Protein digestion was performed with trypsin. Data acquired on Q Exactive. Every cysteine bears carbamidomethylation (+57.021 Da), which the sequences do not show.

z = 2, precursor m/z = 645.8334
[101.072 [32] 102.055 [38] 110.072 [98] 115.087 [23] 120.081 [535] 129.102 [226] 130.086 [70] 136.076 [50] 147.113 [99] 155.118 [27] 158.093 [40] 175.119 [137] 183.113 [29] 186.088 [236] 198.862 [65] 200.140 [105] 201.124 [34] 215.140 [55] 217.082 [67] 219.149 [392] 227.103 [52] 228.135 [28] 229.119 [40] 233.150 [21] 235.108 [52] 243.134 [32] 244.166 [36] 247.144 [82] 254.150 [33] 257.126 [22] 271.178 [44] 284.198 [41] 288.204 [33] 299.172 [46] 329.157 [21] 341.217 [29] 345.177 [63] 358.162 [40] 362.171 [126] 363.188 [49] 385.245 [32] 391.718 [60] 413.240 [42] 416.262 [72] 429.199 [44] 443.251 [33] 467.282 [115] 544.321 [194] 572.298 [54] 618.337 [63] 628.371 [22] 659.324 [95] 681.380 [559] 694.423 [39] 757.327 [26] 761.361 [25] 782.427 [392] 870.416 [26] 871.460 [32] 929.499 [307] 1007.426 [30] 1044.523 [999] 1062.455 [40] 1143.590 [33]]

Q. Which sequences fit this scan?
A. FVDFTHQQLR
Probability: 0.99
Also possible: n/a

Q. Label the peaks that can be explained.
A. 101.072 -> Q immonium | 110.072 -> H immonium | 120.081 -> F immonium | 158.093 -> y1-NH3 | 175.119 -> y1 | 219.149 -> a2 | 247.144 -> b2 | 257.126 -> QQ internal | 271.178 -> y2-NH3 | 288.204 -> y2 | 362.171 -> b3 | 391.718 -> y6^2 | 416.262 -> y3 | 429.199 -> b7-H2O^2 | 544.321 -> y4 | 572.298 -> y9^2 | 681.380 -> y5 | 782.427 -> y6 | 929.499 -> y7 | 1044.523 -> y8 | 1143.590 -> y9

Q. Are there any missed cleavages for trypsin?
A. None present.

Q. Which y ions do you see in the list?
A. y1, y2, y3, y4, y5, y6, y7, y8 and y9.

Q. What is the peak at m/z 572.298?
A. The ion y9^2 accounts for m/z 572.298: the last 9 residues (VDFTHQQLR), charge 2+.